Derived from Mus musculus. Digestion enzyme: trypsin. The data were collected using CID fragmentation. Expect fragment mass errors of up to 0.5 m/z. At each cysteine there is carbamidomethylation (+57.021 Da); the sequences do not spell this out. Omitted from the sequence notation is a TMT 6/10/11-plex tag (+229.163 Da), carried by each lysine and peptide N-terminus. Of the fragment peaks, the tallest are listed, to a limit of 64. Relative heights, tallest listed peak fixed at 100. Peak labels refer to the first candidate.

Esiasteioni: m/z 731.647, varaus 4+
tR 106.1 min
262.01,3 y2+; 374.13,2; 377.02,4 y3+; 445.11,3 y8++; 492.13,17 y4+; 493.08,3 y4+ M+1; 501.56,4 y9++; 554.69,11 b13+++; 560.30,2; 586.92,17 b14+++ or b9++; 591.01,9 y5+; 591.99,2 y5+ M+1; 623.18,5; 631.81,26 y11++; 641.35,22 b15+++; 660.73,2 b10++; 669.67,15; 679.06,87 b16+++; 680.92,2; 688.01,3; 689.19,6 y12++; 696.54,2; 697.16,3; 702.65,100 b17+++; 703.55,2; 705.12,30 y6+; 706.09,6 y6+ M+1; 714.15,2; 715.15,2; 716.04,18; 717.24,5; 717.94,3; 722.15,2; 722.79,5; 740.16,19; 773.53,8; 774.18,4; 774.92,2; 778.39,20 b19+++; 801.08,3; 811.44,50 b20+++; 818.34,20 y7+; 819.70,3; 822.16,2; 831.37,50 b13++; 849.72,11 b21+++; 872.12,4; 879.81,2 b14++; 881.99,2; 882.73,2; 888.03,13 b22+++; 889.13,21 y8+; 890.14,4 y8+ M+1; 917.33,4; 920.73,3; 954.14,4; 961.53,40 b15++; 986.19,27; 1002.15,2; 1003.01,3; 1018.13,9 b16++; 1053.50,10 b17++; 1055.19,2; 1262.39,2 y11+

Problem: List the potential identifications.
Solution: HAVGPRPQTFLLDPYIALNVDDSR [99%]